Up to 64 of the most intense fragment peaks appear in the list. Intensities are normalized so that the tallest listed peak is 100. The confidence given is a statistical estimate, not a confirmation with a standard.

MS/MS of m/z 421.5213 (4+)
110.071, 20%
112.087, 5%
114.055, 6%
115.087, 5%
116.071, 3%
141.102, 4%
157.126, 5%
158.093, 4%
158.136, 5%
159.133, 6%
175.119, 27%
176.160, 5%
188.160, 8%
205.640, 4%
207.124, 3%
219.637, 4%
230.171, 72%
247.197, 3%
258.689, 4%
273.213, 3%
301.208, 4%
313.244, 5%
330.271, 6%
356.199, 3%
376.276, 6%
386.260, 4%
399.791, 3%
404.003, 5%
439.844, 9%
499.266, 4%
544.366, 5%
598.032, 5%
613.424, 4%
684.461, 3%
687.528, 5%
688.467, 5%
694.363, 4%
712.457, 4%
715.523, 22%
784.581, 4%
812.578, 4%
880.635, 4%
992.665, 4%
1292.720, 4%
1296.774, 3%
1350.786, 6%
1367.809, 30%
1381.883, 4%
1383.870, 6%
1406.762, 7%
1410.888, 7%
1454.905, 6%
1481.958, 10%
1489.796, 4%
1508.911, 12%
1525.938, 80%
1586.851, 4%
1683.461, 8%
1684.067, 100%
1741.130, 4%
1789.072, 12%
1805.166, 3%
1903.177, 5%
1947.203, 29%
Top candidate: (+229.16)-AHK(+229.16)AEGK(+229.16)VR
Probability: 0.90
Monoisotopic mass: 1682.0560 Da | Intensity explained: 22% | Bond coverage: 4 of 8 | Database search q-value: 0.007 | Organism: Homo sapiens | Neutral mass: 1682.056 Da | Residues whose order the peaks leave open: K3-E5, G6-V8
Assigned peaks:
175.12,y1+ +R
688.47,y4+ +GK(+229.16)V
301.21,b1+ +(+229.16)-A
219.64,b2++ +H
158.09,y1-NH3+
273.21,a1+
110.07,imm. H
112.09,imm. R-NH3
230.17,whole tag

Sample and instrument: Sample origin: Homo sapiens. Sample details: strain: SPC2 induced pluripotent stem cell line; material: iPSC-derived alveolar epithelial type 2 cells; time: day 113 of differentiation; medium: CK+DCI medium, 3D Matrigel alveolospheres. Enzyme: trypsin. Recorded on Q Exactive HF-X. Charge deconvolution was applied to those fragments whose charge was readable.